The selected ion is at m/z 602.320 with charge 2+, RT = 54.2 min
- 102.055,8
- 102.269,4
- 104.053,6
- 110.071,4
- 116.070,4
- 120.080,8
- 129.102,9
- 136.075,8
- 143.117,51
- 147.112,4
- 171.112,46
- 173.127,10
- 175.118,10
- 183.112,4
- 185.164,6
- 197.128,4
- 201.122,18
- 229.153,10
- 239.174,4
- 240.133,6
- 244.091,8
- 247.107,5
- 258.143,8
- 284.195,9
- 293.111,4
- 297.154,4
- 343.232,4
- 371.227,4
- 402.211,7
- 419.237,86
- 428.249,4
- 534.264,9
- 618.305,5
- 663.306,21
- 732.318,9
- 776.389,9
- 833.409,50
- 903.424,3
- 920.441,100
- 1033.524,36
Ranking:
1. AVISGIEDPFR - 99%
Modifications: none
Molecular formula: C54H86N14O17
Calculated mass: 1202.6295 Da
Share of listed intensity explained: 84%
Bonds covered: 8 of 10
Protein match: Cytochrome c oxidase subunit 5B, mitochondrial-like (LOC116293576, A0A6P8HW62)
Measured neutral mass: 1202.625 Da
Termini: one end was not made by the enzyme
Order not shown by the fragments: A1-V2, P9-F10
Peak assignments:
mz,ion
175.118,y1 +R
419.237,y3 +PF
534.264,y4 +D
663.306,y5 +E
776.389,y6 +I
833.409,y7 +G
920.441,y8 +S
1033.524,y9 +I
171.112,b2 +AV
284.195,b3 +I
371.227,b4 +S
428.249,b5 +G
402.211,y3-NH3
143.117,a2
343.232,a4
173.127,int. IS-CO
183.112,int. IS-H2O
201.122,int. IS
240.133,int. ISG-H2O
258.143,int. ISG
102.055,imm(E)
120.080,imm(F)

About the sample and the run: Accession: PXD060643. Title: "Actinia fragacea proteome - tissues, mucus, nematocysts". Sample from Actinia fragacea. The sample: extract: SDT buffer protein extract, trypsin digest. Protease: trypsin. Acquired on Q Exactive HF with HCD.